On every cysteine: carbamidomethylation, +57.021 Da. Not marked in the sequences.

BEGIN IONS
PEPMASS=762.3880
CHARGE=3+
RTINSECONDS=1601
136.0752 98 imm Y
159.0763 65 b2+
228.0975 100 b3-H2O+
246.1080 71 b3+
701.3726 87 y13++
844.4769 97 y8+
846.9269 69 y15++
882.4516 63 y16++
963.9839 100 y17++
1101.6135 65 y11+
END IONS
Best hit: TGSLYAYQHYGVTPDILTSAK
Estimated probability: 90%
Formula: C104H157N25O33; Share of listed intensity explained: 100%; Cleavages seen: 8 of 20

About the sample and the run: enzyme=trypsin. The instrument in this experiment was Orbitrap Astral.